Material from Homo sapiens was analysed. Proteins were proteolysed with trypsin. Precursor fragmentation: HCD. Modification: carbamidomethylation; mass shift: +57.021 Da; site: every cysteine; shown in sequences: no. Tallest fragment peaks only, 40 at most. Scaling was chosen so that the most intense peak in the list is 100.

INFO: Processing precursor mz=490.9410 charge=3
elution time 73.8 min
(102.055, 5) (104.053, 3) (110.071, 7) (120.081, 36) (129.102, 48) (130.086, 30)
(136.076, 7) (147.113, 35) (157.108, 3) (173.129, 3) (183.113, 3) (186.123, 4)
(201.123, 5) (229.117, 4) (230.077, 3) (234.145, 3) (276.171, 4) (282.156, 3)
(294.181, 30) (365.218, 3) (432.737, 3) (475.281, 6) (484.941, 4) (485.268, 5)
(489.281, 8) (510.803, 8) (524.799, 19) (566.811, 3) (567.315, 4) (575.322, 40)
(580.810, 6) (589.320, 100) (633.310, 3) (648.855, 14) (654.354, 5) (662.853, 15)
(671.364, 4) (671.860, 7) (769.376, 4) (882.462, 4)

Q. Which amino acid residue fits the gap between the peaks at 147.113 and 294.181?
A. Delta = 147.068; match: phenylalanine (F) (residue mass 147.068).

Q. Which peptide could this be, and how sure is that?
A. RYSRSLTIAEFK
Certainty: almost certain, 99%
Other possibilities: none

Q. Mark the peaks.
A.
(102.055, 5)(immonium E) (104.053, 3)(unassigned) (110.071, 7)(unassigned) (120.081, 36)(immonium F) (129.102, 48)(y_1-H2O) (130.086, 30)(y_1-NH3)
(136.076, 7)(immonium Y) (147.113, 35)(y_1) (157.108, 3)(unassigned) (173.129, 3)(int SL-CO) (183.113, 3)(int SL-H2O) (186.123, 4)(unassigned)
(201.123, 5)(int SL) (229.117, 4)(unassigned) (230.077, 3)(unassigned) (234.145, 3)(unassigned) (276.171, 4)(y_2-H2O) (282.156, 3)(b_4^2+)
(294.181, 30)(y_2) (365.218, 3)(unassigned) (432.737, 3)(b_7^2+) (475.281, 6)(unassigned) (484.941, 4)(p-H2O^3+) (485.268, 5)(p-NH3^3+)
(489.281, 8)(b_8^2+) (510.803, 8)(unassigned) (524.799, 19)(b_9^2+) (566.811, 3)(unassigned) (567.315, 4)(y_10-H2O^2+) (575.322, 40)(unassigned)
(580.810, 6)(b_10-NH3^2+) (589.320, 100)(b_10^2+) (633.310, 3)(b_5-NH3) (648.855, 14)(y_11-H2O^2+) (654.354, 5)(unassigned) (662.853, 15)(b_11^2+)
(671.364, 4)(unassigned) (671.860, 7)(unassigned) (769.376, 4)(unassigned) (882.462, 4)(unassigned)

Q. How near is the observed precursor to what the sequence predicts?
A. The error is +1.4 ppm, given a calculated m/z of 490.9403.